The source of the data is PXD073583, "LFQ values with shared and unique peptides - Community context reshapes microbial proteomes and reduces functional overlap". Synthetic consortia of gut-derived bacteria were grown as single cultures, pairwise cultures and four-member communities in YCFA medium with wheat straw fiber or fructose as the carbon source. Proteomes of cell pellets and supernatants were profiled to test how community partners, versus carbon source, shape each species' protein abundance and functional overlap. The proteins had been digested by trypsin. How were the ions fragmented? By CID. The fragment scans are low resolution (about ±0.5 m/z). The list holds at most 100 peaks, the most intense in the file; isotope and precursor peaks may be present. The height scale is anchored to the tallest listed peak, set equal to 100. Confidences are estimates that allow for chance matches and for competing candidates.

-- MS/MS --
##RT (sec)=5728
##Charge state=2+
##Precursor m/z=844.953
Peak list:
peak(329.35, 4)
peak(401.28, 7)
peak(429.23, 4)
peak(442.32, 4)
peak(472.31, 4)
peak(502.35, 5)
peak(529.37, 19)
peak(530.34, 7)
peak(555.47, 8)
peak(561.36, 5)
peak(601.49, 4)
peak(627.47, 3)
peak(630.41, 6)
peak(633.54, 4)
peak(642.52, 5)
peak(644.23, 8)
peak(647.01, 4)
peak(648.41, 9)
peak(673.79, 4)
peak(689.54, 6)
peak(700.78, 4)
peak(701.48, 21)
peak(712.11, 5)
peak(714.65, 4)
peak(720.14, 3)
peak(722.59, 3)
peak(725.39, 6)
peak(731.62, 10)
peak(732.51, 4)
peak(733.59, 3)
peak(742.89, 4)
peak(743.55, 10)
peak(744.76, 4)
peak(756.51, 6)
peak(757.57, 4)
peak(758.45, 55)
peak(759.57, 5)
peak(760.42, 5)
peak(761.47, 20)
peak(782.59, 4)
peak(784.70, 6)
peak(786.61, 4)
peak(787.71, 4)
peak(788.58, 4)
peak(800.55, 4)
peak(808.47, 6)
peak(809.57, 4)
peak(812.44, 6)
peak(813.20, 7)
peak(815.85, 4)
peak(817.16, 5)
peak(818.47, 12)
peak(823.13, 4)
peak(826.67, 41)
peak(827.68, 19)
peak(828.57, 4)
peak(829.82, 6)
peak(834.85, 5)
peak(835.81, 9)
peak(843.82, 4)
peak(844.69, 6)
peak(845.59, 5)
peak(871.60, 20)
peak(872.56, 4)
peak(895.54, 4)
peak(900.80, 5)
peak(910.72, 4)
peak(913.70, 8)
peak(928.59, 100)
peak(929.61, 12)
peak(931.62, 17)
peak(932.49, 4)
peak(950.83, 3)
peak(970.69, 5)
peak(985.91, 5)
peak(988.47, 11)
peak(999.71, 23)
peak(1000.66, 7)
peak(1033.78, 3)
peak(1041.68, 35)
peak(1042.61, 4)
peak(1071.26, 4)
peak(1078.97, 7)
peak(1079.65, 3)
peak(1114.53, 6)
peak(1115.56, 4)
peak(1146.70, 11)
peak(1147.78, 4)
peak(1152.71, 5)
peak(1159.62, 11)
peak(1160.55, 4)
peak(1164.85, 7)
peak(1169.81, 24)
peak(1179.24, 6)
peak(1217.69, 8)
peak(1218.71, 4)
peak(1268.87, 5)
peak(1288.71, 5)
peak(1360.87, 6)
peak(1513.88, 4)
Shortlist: {"FTTAVQIGIGGSDLGPR": 0.99}
PTMs: none; Molecular formula: C74H121N21O24; Theoretical neutral mass: 1687.8893 Da; Bonds covered: 10 of 16; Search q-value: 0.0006; From protein: Glucose-6-phosphate isomerase (pgi, A0A1M5WR47); Order taken from the database: F1-A4, S12-D13, G15-R17
Matched peaks: 329.35 y3 | 442.32 y4 | 502.35 b5-H2O | 627.47 y6-NH3 | 630.41 b6-H2O | 644.23 y6 | 648.41 b6 | 701.48 y7 | 743.55 b7-H2O | 758.45 y8 | 759.57 y8 M+1 | 761.47 b7 | 800.55 b8-H2O | 818.47 b8 | 835.81 prec-H2O 2+ | 871.60 y9 | 872.56 y9 M+1 | 913.70 b9-H2O | 928.59 y10 | 929.61 y10 M+1 | 931.62 b9 | 932.49 b9 M+1 | 970.69 b10-H2O | 1041.68 y11 | 1042.61 y11 M+1 | 1152.71 y12-NH3 | 1169.81 y12 | 1268.87 y13 | 1360.87 b14